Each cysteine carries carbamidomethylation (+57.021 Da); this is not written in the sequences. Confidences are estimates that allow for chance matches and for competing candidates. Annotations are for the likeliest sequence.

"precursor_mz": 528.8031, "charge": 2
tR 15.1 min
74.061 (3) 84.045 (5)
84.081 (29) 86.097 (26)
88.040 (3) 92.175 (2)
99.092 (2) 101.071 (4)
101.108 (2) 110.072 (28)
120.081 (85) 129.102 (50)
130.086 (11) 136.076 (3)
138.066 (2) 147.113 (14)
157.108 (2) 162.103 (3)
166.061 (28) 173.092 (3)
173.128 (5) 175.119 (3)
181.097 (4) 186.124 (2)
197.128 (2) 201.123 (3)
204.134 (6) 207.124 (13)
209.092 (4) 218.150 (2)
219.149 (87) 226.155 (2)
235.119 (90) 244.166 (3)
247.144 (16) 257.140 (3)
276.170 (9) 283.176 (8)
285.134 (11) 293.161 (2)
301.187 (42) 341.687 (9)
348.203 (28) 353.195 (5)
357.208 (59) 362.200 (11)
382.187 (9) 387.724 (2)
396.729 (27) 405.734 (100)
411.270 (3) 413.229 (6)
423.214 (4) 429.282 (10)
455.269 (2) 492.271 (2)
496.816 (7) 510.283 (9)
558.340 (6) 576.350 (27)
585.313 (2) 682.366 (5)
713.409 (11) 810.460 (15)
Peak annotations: 147.11 = y(1) +K, 204.13 = y(2) +G, 301.19 = y(3) +P, 429.28 = y(4) +K, 576.35 = y(5) +F, 713.41 = y(6) +H, 357.21 = y(6)(2+), 810.46 = y(7) +P, 405.73 = y(7)(2+), 455.27 = y(8)(2+) +V, 247.14 = b(2) +FV, 129.10 = y(1)-18, 130.09 = y(1)-17, 186.12 = y(2)-18, 283.18 = y(3)-18, 411.27 = y(4)-18, 219.15 = a(2), 197.13 = internal VP, 207.12 = internal PH-28, 226.16 = internal KP, 235.12 = internal PH, 257.14 = internal HF-28, 276.17 = internal FK, 285.13 = internal HF, 382.19 = internal PHF, 413.23 = internal HFK, 510.28 = internal PHFK, 84.08 = K-17 immonium, 101.11 = K immonium, 110.07 = H immonium, 120.08 = F immonium
Top hit: FVPHFKPGK
Match confidence: 99%
Modifications: none
Backbone bonds with an ion: 8 of 8
Measured neutral mass: 1055.592 Da

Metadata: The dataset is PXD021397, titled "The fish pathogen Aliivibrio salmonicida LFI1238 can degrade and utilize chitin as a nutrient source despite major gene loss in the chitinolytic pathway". The sample was taken from Aliivibrio salmonicida LFI1238. Experimental condition: strain: LFI1238; medium: minimal medium with 1% beta-chitin as sole carbon source; time: mid-exponential phase. The digest was prepared with trypsin. Instrument: Q Exactive, HCD.